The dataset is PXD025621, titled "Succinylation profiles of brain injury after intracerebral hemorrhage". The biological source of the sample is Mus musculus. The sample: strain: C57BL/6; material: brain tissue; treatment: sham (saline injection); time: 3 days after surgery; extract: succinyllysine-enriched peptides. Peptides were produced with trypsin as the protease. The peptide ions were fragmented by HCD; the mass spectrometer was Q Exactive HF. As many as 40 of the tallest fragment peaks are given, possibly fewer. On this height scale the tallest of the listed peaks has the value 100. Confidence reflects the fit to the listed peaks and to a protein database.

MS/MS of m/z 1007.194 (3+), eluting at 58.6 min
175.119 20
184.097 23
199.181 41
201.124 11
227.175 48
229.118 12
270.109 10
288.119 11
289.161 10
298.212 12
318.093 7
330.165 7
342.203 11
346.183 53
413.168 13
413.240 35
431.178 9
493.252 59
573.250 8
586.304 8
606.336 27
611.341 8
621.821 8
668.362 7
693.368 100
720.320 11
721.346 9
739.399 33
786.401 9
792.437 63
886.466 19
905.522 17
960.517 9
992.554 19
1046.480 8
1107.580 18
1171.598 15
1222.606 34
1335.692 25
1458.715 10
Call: LLADPTGAFGK[+100.0160]ATDLLLDDSLVSLFGNR, probability 99%
Modifications: succinylation on K11
Molecular formula: C135H215N33O45
Explained intensity: 92%
Bonds covered: 23 of 27
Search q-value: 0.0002
Protein: Peroxiredoxin-5, mitochondrial (Prdx5, P99029)
Protein positions: 145-172
Ions assigned: y1 (175.119), a2 (199.181), int(SL) (201.124), b2 (227.175), int(DL) (229.118), int(ATD-H2O) (270.109), int(ATD) (288.119), y2 (289.161), b3 (298.212), int(DDS) (318.093), int(TDL) (330.165), int(DLL) (342.203), y3 (346.183), b4 (413.240), int(LDDS) (431.178), y4 (493.252), b11²⁺ (586.304), y5 (606.336), b6 (611.341), b12²⁺ (621.821), b7 (668.362), y6 (693.368), b14-NH3²⁺ (721.346), b8 (739.399), b15²⁺ (786.401), y7 (792.437), b9 (886.466), y8 (905.522), y9 (992.554), y10 (1107.580), b11 (1171.598), y11 (1222.606), y12 (1335.692), b14 (1458.715)